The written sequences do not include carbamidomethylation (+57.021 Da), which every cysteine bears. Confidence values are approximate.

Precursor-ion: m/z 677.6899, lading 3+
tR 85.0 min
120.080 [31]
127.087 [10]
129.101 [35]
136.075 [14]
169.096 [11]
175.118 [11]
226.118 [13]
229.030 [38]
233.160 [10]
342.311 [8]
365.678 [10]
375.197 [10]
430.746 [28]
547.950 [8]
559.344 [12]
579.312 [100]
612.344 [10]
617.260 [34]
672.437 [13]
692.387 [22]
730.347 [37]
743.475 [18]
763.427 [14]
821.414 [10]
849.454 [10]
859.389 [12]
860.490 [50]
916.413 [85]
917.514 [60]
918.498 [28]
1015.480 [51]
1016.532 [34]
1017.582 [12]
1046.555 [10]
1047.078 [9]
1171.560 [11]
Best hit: SHSTGFIEGVVGPALPSTFK
ID confidence: high, 99%
Monoisotopic mass: 2030.0473 Da | Cleavages seen: 10 of 19 | Organism: Homo sapiens | Precursor neutral mass: 2030.048 Da | Residues the ladder does not order: S1-F6, P16-K20
Fragment assignments:
120.080 [31] F immonium
127.087 [10] ?
129.101 [35] y1-H2O
136.075 [14] ?
169.096 [11] int. PA
175.118 [11] ?
226.118 [13] int. GPA
229.030 [38] ?
233.160 [10] ?
342.311 [8] ?
365.678 [10] b7++
375.197 [10] ?
430.746 [28] y8++
547.950 [8] ?
559.344 [12] ?
579.312 [100] y5
612.344 [10] ?
617.260 [34] b6
672.437 [13] ?
692.387 [22] y6
730.347 [37] b7
743.475 [18] ?
763.427 [14] y7
821.414 [10] ?
849.454 [10] ?
859.389 [12] b8
860.490 [50] y8
916.413 [85] b9
917.514 [60] y9
918.498 [28] ?
1015.480 [51] b10
1016.532 [34] ?
1017.582 [12] ?
1046.555 [10] ?
1047.078 [9] ?
1171.560 [11] b12

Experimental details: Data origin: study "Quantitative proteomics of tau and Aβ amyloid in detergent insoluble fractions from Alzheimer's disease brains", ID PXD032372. The sample under study is from Homo sapiens. Sample conditions: material: frontal cortex; clinical group: Alzheimer's disease. Proteins were digested with trypsin. Fragmentation: HCD; instrument: Orbitrap Eclipse.